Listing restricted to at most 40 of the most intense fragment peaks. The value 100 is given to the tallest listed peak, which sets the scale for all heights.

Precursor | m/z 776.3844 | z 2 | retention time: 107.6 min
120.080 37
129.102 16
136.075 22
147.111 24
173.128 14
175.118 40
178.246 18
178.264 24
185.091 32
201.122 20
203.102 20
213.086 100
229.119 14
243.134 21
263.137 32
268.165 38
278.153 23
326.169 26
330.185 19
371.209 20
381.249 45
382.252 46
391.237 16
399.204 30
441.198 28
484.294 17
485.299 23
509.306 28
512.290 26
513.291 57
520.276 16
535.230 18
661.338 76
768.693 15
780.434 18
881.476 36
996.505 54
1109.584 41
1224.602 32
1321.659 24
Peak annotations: 147.111 = y1, 278.153 = y2, 391.237 = y3, 520.276 = y4, 780.434 = y6, 881.476 = y7, 996.505 = y8, 1109.584 = y9, 1224.602 = y10, 1321.659 = y11, 661.338 = y11++, 129.102 = y1-H2O, 213.086 = b2-H2O, 203.102 = a2, 201.122 = int. DL-CO, 229.119 = int. DL, 243.134 = int. IE, 326.169 = int. PDL, 441.198 = int. PDLD, 120.080 = F immonium
Candidate sequences: {"ETPDLDTFIEIMK": "99%"}
Modified residues: none; Molecular formula: C69H110N14O24S; Share of listed intensity explained: 53%; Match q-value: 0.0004; Precursor neutral mass: 1550.754 Da

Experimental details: The sample: organism: Saccharomyces cerevisiae. The peptides come from proteins digested with trypsin. Fragmented using HCD.